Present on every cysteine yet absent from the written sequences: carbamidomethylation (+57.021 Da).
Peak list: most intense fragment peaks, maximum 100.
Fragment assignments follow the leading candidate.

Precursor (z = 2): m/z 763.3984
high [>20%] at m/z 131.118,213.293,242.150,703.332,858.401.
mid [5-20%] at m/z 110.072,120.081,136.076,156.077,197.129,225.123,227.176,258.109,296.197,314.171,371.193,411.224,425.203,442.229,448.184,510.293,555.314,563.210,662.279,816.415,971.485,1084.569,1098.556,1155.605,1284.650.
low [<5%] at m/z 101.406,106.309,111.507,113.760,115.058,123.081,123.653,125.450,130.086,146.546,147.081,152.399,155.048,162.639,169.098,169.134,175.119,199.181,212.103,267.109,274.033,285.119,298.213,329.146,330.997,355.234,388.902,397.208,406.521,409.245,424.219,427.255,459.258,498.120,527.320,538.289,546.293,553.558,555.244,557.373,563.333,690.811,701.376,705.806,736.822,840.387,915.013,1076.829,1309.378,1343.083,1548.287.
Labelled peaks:
156.077 → y1+ +H
285.119 → y2+ +E
448.184 → y3+ +Y
563.210 → y4+ +D
662.279 → y5+ +V
858.401 → y7+ +PV
971.485 → y8+ +L
1084.569 → y9+ +L
1155.605 → y10+ +A
1284.650 → y11+ +E
242.150 → b2+ +LQ
371.193 → b3+ +E
442.229 → b4+ +A
555.314 → b5+ +L
267.109 → y2-H2O+
840.387 → y7-H2O+
225.123 → b2-NH3+
424.219 → b4-H2O+
425.203 → b4-NH3+
538.289 → b5-NH3+
527.320 → a5+
169.134 → internal PV-CO
197.129 → internal PV
199.181 → internal LL-CO
227.176 → internal LL
258.109 → internal QE
296.197 → internal PVV
298.213 → internal ALL
314.171 → internal EAL
329.146 → internal QEA
411.224 → internal PVVD
427.255 → internal EALL
703.332 → internal PVVDYE
110.072 → H immonium
136.076 → Y immonium
Match: LQEALLPVVDYEH
Assignment confidence: 99%
Formula: C70H108N16O22
Share of listed intensity explained: 66%
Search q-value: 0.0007
Protein match: Chymotrypsin-like elastase family member 3B (CELA3B, P08861)
Protein positions: 175-187
Organism: Homo sapiens
Neutral mass: 1524.782 Da
Peptide ends: one end was not made by the enzyme
Order not shown by the fragments: L1-Q2, P7-V8

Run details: The specimen is from Homo sapiens. Sample conditions: strain: HEK293; material: cell lysate pull-down (bound fraction); extract: nanotrap immunoprecipitation. Proteins were digested with trypsin. MS used: Q Exactive HF. Peaks come from MaxQuant's processed lists, in which most multiply charged fragments are given as 1+.